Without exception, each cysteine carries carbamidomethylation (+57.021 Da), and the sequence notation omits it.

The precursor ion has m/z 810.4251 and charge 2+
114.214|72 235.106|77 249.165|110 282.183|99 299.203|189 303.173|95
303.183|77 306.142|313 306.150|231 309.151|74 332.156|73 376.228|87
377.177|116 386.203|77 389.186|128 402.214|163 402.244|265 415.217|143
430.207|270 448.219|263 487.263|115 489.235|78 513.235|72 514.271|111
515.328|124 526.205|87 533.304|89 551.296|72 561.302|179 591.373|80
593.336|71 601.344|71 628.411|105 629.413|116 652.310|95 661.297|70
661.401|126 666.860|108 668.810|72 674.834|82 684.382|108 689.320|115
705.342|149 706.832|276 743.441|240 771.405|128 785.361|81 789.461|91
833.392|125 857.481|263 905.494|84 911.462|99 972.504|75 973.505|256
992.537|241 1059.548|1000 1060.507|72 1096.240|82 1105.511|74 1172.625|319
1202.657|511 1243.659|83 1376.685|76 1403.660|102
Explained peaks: y2 +QR (303.173), y3 +V (402.244), y4 +L (515.328), y5 +I (628.411), y6 +D (743.441), y7 +N (857.481), y8 +D (972.504), y9 +S (1059.548), y10 +I (1172.625), y11 +A (1243.659), b2 +SF (235.106), b3 +A (306.142), b4 +A (377.177), b5 +A (448.219), b6 +I (561.302), b11 (1105.511), b5-H2O (430.207), a6 (533.304)
Proposed peptide: SFAAAISDNDILVQR - 99%
Mods: none
Molecular formula: C70H114N20O24
Cleavages seen: 12 of 14
Organism: Schizosaccharomyces pombe
Order not shown by the fragments: S1-F2, Q14-R15

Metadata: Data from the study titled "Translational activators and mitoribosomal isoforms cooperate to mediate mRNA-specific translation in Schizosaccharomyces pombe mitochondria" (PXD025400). The sample material stems from Schizosaccharomyces pombe 927. Cleaved with trypsin. Instrument = timsTOF Pro.